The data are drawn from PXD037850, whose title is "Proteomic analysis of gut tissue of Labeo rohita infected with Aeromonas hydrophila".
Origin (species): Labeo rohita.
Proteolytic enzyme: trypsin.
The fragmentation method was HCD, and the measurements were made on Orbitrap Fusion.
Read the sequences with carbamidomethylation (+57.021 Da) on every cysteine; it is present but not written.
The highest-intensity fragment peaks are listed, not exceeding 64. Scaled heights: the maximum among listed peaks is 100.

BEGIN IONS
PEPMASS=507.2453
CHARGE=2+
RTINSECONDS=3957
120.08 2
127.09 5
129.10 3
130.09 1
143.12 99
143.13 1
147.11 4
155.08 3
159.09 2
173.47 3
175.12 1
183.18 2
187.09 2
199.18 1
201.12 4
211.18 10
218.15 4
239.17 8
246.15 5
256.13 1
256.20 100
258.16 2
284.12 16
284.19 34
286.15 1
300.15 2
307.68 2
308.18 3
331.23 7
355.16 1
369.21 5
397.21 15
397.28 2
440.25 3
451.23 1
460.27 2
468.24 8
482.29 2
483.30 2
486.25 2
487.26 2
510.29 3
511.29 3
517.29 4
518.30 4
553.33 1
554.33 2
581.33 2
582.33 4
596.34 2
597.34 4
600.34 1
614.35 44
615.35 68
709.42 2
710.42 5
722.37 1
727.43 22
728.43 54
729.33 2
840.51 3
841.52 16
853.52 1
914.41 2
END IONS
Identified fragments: 175.12 -> y1; 246.15 -> y2; 914.41 -> y7; 286.15 -> b2; 258.16 -> a2; 120.08 -> immonium F; 159.09 -> immonium W
Best match: VWGFYDAR, probability 90%
Modifications: none
Formula: C49H64N12O12
Calculated monoisotopic mass: 1012.4767 Da
Share of listed intensity explained: 3%
Bonds covered: 4 of 7
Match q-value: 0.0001
Observed mass: 1012.476 Da
Residues whose order the peaks leave open: G3-D6